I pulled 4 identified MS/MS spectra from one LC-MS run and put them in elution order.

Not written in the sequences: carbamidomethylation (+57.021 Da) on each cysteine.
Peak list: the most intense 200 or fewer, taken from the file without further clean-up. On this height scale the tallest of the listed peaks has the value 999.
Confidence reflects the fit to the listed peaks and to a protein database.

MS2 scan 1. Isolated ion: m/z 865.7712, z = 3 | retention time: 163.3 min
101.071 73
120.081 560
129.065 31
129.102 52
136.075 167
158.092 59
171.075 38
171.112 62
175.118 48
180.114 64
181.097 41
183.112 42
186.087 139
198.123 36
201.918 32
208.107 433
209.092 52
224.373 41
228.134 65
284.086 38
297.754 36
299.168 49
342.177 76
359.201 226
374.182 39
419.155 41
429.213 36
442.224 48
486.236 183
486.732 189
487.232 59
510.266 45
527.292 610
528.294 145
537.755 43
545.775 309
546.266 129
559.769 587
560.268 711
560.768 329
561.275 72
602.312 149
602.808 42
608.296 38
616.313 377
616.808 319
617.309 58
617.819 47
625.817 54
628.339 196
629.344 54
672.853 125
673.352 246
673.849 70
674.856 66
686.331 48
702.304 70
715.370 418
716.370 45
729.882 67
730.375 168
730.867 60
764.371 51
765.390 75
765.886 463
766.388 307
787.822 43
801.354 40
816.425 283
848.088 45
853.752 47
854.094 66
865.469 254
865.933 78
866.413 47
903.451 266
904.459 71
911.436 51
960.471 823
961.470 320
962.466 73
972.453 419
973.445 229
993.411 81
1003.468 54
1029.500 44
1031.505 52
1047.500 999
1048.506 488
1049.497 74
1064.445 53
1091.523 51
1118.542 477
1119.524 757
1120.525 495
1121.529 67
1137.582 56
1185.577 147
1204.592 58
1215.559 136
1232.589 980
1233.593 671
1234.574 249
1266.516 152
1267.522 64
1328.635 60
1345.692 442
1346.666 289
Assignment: QPPTAAHTANFLLNASGSTSTPAPSR isolated at M+1 - 85%
Monoisotopic mass: 2593.2885 Da
Organism: Homo sapiens
Neutral mass: 2594.292 Da (M+1 peak)
Marked peaks:
101.071  a1
120.081  immonium F
158.092  y1-NH3
175.118  y1
186.087  internal AN
198.123  a2
208.107  b2-H2O
209.092  b2-NH3
228.134  internal LN
299.168  internal LNA
342.177  y3-NH3
359.201  y3
429.213  b9-H2O++
486.236  b10-H2O++
486.732  b10-NH3++
487.232  b10-NH3++ iso1
510.266  y5-NH3
527.292  y5
528.294  y5 iso1
559.769  y12++
560.268  b11-NH3++
560.768  b11-NH3++ iso1
561.275  b11-NH3++ iso2
616.313  b12-H2O++
628.339  y6
629.344  y6 iso1
672.853  b13-H2O++
673.352  b13-NH3++
673.849  b13-NH3++ iso1
686.331  b7-NH3
715.370  y7
716.370  y7 iso1
729.882  y15++
730.375  b14-NH3++
765.390  b15-H2O++
765.886  b15-NH3++
766.388  b15-NH3++ iso1
816.425  y8
903.451  y9
904.459  y9 iso1
960.471  y10
961.470  y10 iso1
962.466  y10 iso2
972.453  b10-NH3
1029.500  y11-H2O
1047.500  y11
1048.506  y11 iso1
1118.542  y12
1119.524  b11-NH3
1120.525  b11-NH3 iso1
1121.529  b11-NH3 iso2
1215.559  y13-NH3
1232.589  y13
1233.593  y13 iso1
1328.635  y14-NH3

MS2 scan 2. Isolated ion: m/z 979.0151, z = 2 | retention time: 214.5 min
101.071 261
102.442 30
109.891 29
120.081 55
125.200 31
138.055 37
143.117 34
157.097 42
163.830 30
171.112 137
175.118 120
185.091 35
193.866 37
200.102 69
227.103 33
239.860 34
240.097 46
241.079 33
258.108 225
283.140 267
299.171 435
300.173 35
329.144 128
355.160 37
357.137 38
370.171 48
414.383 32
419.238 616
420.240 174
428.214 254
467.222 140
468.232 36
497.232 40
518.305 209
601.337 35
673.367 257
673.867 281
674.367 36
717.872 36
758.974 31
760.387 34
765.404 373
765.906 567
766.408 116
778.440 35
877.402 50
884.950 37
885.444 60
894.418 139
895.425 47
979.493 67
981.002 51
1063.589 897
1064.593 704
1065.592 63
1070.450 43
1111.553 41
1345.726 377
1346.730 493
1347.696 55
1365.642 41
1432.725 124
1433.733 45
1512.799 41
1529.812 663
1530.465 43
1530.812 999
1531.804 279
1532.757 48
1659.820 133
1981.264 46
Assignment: VAQEPSPGQPSTFIVPFR - 90%
Monoisotopic mass: 1956.0105 Da
Organism: Homo sapiens
Neutral mass: 1956.016 Da
Marked peaks:
101.071  immonium Q
120.081  immonium F
143.117  a2
157.097  internal PS-CO
171.112  b2
175.118  y1
185.091  internal PS
200.102  internal AQ
227.103  internal EP
240.097  internal QE-H2O
258.108  internal QE
283.140  internal PGQ
299.171  b3
300.173  b3 iso1
329.144  internal AQE
355.160  internal QEP
370.171  internal SPGQ
419.238  y3
420.240  y3 iso1
428.214  b4
467.222  internal PSPGQ
518.305  y4
673.367  y12++
673.867  y12++ iso1
674.367  y12++ iso2
765.404  y14++
765.906  y14++ iso1
766.408  y14++ iso2
877.402  b9-NH3
884.950  y16-H2O++
885.444  y16-NH3++
894.418  b9
895.425  b9 iso1
1063.589  y9
1064.593  y9 iso1
1065.592  y9 iso2
1345.726  y12
1346.730  y12 iso1
1512.799  y14-NH3
1529.812  y14
1530.812  y14 iso1
1531.804  y14 iso2

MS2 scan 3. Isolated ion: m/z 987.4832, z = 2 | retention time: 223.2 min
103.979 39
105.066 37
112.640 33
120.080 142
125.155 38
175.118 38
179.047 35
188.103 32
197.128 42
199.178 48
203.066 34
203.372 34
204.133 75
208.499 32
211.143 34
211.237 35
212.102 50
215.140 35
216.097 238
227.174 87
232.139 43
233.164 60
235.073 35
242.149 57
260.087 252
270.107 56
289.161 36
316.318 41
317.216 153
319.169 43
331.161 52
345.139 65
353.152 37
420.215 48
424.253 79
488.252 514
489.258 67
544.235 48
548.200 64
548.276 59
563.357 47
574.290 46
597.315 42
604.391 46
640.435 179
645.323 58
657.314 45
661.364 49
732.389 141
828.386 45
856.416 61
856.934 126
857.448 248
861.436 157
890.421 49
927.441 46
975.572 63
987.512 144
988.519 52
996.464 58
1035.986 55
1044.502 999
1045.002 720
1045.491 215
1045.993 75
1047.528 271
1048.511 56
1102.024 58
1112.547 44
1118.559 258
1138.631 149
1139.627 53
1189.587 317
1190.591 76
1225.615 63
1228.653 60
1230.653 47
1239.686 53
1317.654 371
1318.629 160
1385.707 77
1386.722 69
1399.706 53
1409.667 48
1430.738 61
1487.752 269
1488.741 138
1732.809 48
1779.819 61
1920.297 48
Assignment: SGDVQGLQAAWEALQTSGR - 99%
Monoisotopic mass: 1972.9603 Da
Organism: Homo sapiens
Neutral mass: 1972.952 Da
Marked peaks:
175.118  y1
232.139  y2
260.087  b3
319.169  y3
420.215  y4
544.235  b6
548.276  y5
657.314  b7
661.364  y6
732.389  y7
856.416  b9
861.436  y8
927.441  b10
1047.528  y9
1118.559  y10
1189.587  y11
1190.591  y11 iso1
1317.654  y12
1409.667  b14-NH3
1430.738  y13
1487.752  y14

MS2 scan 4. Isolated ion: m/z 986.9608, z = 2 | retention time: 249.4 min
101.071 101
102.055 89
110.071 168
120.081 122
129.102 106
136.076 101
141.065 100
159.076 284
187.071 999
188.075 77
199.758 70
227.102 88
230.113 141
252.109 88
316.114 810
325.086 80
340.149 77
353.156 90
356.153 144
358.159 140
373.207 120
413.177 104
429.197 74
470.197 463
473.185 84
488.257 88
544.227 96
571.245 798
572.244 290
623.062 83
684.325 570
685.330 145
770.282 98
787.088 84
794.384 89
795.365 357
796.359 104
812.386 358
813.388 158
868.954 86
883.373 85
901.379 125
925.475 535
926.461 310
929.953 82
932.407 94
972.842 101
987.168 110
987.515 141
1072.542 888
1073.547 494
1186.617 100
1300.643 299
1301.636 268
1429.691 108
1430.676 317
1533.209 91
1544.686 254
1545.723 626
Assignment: GEELDEDLFLQLTGGHEA - 99%
Monoisotopic mass: 1971.9062 Da
Organism: Homo sapiens
Neutral mass: 1971.907 Da
Marked peaks:
101.071  immonium Q
102.055  immonium E
110.071  immonium H
120.081  immonium F
159.076  a2
187.071  b2
188.075  b2 iso1
252.109  internal GGH
316.114  b3
340.149  internal ELD-H2O
353.156  internal TGGH
356.153  y3
358.159  internal ELD
413.177  y4
429.197  b4
470.197  y5
473.185  internal LDED
544.227  b5
571.245  y6
572.244  y6 iso1
684.325  y7
685.330  y7 iso1
770.282  b7-H2O
794.384  y8-H2O
795.365  y8-NH3
812.386  y8
813.388  y8 iso1
883.373  b8-H2O
901.379  b8
925.475  y9
1072.542  y10
1073.547  y10 iso1
1300.643  y12
1301.636  y12 iso1
1429.691  y13

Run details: The sample material stems from Homo sapiens. Sample details: fraction: 02. Which fragmentation method? HCD.